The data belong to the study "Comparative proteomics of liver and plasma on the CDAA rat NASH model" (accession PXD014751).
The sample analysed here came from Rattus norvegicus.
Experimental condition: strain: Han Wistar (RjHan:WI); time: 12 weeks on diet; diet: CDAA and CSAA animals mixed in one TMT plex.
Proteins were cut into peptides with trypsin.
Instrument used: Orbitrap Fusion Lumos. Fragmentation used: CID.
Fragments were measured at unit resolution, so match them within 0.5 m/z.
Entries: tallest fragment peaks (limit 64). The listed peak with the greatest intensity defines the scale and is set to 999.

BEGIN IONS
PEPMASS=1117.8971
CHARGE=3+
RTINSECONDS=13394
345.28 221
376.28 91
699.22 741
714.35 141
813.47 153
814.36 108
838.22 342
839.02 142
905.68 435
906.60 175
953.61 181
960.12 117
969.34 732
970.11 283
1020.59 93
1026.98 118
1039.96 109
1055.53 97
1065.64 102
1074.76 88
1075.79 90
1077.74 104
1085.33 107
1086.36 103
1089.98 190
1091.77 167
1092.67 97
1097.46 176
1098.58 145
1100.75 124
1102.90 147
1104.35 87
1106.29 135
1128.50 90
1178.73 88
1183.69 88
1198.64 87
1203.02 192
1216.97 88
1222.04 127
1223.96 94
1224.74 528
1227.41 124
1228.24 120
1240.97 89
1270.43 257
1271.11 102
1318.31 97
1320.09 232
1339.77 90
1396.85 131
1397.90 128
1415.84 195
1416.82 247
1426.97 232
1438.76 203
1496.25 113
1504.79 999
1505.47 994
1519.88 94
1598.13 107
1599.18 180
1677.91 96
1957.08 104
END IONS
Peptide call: [TMT6plex]-N[Deamidated]GVNVVSGPVFDFDYDGRYDSSEILK[TMT6plex] (prob. 75%); [TMT6plex]-NGVN[Deamidated]VVSGPVFDFDYDGRYDSSEILK[TMT6plex] (prob. 15%)
From protein: Ectonucleotide pyrophosphatase/phosphodiesterase family member 1 (Enpp1, Q924C3)
Precursor neutral mass: 3350.669 Da
Fragment assignments for the first candidate:
345.28,b1
376.28,y1
699.22,y10²⁺
714.35,b5
813.47,b6
838.22,y12²⁺
905.68,y6
906.60,y6+i
960.12,y14-H2O²⁺
969.34,y14²⁺
1020.59,y7
1026.98,y15²⁺
1085.33,b18²⁺
1183.69,y8
1223.96,b20²⁺
1270.43,y20²⁺
1320.09,y21²⁺
1339.77,y9
1396.85,y10
1397.90,y10+i
1415.84,b12
1677.91,b14